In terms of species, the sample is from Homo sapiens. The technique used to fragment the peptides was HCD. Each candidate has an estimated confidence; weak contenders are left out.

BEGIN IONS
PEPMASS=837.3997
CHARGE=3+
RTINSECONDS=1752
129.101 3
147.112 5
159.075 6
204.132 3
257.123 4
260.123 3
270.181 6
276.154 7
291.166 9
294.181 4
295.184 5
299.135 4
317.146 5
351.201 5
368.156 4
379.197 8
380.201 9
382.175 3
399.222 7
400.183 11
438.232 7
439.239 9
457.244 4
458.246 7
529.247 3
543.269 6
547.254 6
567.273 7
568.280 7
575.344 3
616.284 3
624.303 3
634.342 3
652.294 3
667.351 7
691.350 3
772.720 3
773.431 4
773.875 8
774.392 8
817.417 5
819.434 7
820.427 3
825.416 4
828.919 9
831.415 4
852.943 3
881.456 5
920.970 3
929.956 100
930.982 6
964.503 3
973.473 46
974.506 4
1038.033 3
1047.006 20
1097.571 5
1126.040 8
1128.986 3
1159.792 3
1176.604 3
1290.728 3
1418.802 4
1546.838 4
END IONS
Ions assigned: y1 +K 147.112, y2 +E 276.154, y5 +ISV 575.344, y11 1176.604, y15^2 773.875, y16^2 +S 817.417, y19^2 +PGA 929.956, y20^2 +S 973.473, y21^2 +F 1047.006, y23^2 +GT 1126.040, b2 +TG 159.075, b3 +T 260.123, b4 +G 317.146, b7 +TFS 652.294, y1-H2O 129.101, b4-H2O 299.135, b5-H2O 400.183, b6-H2O 547.254
Proposed peptides:
#1 TGTGTFSPGASPGSEARTTGDISVEK	probable
PTMs: none
Elemental formula: C104H168N30O42
Explained intensity: 52%
Cleavages seen: 12 of 25
Protein's organism: Homo sapiens
Neutral mass: 2509.177 Da